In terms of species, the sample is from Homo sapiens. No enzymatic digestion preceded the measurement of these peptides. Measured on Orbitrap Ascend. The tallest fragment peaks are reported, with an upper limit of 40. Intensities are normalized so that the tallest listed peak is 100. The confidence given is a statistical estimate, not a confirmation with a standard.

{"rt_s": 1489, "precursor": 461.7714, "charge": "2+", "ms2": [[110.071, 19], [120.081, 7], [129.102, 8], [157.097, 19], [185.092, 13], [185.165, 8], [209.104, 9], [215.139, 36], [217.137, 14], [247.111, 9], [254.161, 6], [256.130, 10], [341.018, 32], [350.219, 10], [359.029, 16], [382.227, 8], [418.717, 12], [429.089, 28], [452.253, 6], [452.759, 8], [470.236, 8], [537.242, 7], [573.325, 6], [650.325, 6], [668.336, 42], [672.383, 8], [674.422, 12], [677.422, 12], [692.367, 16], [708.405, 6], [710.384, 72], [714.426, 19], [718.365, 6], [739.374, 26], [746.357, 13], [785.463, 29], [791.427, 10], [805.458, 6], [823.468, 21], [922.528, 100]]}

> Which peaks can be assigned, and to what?
110.07 [imm H]; 185.17 [a2]; 215.14 [y2]; 350.22 [b3]; 573.33 [y5]; 692.37 [y6-H2O]; 708.41 [b6]; 710.38 [y6]; 805.46 [b7]; 823.47 [y7]

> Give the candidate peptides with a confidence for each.
* VLHEKTPV, confident
Probable co-eluting peptide: SPAPTHNSL/2 at m/z 462.23, with 185.09 [b2]; 256.13 [b3]; 470.24 [y4]; 668.34 [y6]; 739.37 [y7]